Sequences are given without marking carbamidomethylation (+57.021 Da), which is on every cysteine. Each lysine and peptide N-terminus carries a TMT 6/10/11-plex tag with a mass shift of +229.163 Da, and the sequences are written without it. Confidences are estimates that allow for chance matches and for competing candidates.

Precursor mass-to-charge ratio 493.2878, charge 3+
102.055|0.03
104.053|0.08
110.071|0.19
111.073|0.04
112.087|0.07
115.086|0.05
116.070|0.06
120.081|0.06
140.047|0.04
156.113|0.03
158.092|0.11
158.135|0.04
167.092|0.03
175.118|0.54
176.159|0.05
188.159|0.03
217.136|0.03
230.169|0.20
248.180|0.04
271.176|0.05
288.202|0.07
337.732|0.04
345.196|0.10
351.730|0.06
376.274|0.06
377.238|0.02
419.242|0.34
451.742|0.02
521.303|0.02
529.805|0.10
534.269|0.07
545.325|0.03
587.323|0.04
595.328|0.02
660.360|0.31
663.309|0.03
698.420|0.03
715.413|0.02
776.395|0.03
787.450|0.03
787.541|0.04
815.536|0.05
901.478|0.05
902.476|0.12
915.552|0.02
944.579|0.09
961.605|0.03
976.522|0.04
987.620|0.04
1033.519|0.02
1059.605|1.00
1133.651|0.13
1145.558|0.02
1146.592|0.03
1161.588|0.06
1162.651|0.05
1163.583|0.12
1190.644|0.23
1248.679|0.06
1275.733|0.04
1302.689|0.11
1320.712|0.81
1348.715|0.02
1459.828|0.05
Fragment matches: 175.118 [y1+ +R], 288.202 [y2+ +L], 419.242 [y3+ +M], 534.269 [y4+ +D], 663.309 [y5+ +E], 776.395 [y6+ +L], 1133.651 [y7+ +K], 345.196 [b1+ +D], 351.730 [b2++ +K], 815.536 [b3+ +L], 944.579 [b4+ +E], 1059.605 [b5+ +D], 1190.644 [b6+ +M], 158.092 [y1-NH3+], 271.176 [y2-NH3+], 521.303 [b5-H2O++], 787.541 [a3+], 1162.651 [a6+], 715.413 [internal KLED], 102.055 [immonium E], 104.053 [immonium M], 112.087 [immonium R-NH3], 230.169 [tag ion]
Ranked matches:
1. DKLEDMLR	confident
Molecular formula: C58[13C]8H114N14[15N]2O19S
Precursor error: +2.7 ppm
Matched intensity: 53%
Backbone bonds with an ion: 7 of 7
Protein match: U2 snRNP-associated SURP motif-containing protein (NEMVEDRAFT_v1g214830, A7SN56)
Position in protein: 256-263
Measured neutral mass: 1476.842 Da
Residues the ladder does not order: none

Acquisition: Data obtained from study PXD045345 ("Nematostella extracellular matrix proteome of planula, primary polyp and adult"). Organism of origin: Nematostella vectensis. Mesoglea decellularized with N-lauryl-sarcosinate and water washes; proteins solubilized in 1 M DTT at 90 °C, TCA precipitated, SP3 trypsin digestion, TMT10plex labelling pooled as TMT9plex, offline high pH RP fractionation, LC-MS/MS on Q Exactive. Recorded for this sample: material: decellularized mesoglea (extracellular matrix). The protease here was trypsin. Analysis was carried out on Q Exactive.